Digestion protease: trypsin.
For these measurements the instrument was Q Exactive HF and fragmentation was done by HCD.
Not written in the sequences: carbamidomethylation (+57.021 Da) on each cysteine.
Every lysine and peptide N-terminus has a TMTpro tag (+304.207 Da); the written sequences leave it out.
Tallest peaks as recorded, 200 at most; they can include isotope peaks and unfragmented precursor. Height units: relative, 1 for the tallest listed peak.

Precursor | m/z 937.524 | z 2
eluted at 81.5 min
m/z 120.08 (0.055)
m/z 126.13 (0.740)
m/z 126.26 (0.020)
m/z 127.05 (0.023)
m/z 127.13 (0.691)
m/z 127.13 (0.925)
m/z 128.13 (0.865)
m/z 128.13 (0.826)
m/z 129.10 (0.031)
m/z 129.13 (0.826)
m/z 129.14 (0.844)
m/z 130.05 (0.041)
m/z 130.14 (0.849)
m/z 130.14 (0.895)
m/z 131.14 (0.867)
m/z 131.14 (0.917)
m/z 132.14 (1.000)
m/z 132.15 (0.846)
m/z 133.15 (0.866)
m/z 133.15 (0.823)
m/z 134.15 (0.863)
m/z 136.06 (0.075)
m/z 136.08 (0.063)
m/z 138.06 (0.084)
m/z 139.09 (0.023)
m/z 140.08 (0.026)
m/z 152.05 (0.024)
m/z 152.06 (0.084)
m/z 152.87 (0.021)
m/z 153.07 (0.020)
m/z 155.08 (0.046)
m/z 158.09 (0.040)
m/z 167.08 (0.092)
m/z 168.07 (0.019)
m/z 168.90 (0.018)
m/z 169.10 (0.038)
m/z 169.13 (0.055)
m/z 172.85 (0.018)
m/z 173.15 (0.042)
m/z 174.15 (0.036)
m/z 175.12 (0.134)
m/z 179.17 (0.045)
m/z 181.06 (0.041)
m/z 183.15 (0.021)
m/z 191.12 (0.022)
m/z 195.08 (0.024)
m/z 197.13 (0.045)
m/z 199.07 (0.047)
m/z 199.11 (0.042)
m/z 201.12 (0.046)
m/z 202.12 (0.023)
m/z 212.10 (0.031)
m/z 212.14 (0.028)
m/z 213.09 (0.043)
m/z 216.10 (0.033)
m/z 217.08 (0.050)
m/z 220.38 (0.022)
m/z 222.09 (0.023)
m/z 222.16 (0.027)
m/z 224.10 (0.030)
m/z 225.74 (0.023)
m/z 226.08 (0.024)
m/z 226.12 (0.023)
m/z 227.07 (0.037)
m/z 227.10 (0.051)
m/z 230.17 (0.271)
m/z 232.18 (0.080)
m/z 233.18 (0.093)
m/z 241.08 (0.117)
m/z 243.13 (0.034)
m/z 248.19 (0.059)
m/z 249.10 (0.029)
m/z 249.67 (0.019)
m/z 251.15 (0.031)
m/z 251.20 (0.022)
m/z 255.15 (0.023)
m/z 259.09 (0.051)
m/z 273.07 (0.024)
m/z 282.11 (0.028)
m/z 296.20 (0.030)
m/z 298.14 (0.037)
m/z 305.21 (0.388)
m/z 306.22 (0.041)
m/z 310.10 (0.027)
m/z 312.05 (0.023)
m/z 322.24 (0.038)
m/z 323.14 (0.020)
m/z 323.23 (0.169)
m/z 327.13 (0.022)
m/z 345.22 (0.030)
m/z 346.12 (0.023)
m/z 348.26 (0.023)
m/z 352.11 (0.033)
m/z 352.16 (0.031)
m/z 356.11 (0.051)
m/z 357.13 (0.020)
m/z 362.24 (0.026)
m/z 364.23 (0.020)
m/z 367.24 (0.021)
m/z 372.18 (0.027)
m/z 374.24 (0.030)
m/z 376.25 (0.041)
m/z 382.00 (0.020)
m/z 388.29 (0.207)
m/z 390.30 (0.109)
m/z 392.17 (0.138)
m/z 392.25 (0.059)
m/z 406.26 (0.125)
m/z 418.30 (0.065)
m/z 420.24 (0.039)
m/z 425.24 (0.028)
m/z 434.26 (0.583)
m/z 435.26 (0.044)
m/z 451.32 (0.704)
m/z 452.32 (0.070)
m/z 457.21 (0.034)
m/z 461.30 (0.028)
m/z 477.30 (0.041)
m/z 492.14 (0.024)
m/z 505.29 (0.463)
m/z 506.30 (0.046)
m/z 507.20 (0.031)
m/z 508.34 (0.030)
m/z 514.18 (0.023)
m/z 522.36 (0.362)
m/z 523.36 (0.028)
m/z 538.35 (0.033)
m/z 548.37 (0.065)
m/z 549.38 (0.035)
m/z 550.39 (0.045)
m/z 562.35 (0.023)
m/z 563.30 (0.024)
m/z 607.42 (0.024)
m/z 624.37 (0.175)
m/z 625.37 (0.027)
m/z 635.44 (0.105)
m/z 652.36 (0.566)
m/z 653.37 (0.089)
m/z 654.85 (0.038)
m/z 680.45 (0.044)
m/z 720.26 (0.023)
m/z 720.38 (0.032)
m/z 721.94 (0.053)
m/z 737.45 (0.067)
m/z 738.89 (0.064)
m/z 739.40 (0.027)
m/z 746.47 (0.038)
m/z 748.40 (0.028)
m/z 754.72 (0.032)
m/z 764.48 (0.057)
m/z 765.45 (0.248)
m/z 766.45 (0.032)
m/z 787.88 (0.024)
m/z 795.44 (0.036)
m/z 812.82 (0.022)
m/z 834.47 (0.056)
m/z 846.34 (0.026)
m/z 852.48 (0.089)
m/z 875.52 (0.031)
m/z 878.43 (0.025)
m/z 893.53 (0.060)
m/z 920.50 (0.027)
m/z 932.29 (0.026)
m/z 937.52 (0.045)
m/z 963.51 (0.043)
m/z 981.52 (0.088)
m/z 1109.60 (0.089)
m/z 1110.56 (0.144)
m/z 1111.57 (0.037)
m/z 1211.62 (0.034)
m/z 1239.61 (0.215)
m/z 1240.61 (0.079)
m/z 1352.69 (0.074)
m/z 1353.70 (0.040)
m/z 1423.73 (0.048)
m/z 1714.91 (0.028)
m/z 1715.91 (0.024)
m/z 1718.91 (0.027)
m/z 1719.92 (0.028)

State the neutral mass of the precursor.
The m/z less the proton mass (1.00728), all multiplied by 2, is 1873.033 Da.

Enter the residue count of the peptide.
11 residues.

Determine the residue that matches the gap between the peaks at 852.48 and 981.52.
The gap equals 129.04 and corresponds to glutamate (E), which has a residue mass of 129.04.

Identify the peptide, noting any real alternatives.
EAFISEEEIAK
How sure: very high

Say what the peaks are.
m/z 120.08: Imm-F
m/z 126.13: reporter
m/z 127.13: reporter
m/z 127.13: reporter
m/z 128.13: reporter
m/z 128.13: reporter
m/z 129.13: reporter
m/z 129.14: reporter
m/z 130.14: reporter
m/z 130.14: reporter
m/z 131.14: reporter
m/z 131.14: reporter
m/z 132.14: reporter
m/z 132.15: reporter
m/z 133.15: reporter
m/z 133.15: reporter
m/z 134.15: reporter
m/z 199.07: int(SE-H2O)
m/z 201.12: int(IS)
m/z 217.08: int(SE)
m/z 241.08: int(EE-H2O)
m/z 243.13: int(EI)
m/z 259.09: int(EE)
m/z 305.21: whole tag
m/z 306.22: whole tag isotope
m/z 346.12: int(SEE)
m/z 372.18: int(EEI)
m/z 406.26: a1
m/z 434.26: b1
m/z 435.26: b1 isotope
m/z 451.32: y1
m/z 452.32: y1 isotope
m/z 477.30: a2
m/z 505.29: b2
m/z 506.30: b2 isotope
m/z 522.36: y2
m/z 523.36: y2 isotope
m/z 624.37: a3
m/z 625.37: a3 isotope
m/z 635.44: y3
m/z 652.36: b3
m/z 653.37: b3 isotope
m/z 737.45: a4
m/z 746.47: y4-H2O
m/z 764.48: y4
m/z 765.45: b4
m/z 766.45: b4 isotope
m/z 834.47: b5-H2O
m/z 852.48: b5
m/z 875.52: y5-H2O
m/z 893.53: y5
m/z 937.52: prec++
m/z 963.51: b6-H2O
m/z 981.52: b6
m/z 1109.60: y7
m/z 1110.56: b7
m/z 1111.57: b7 isotope
m/z 1211.62: a8
m/z 1239.61: b8
m/z 1240.61: b8 isotope
m/z 1352.69: b9
m/z 1353.70: b9 isotope
m/z 1423.73: b10

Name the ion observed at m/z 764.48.
It is y4 at m/z 764.48: the last 4 residues (EIAK), charge 1+.

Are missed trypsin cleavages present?
Count: 0.

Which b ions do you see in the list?
b1, b2, b3, b4, b5, b6, b7, b8, b9 and b10.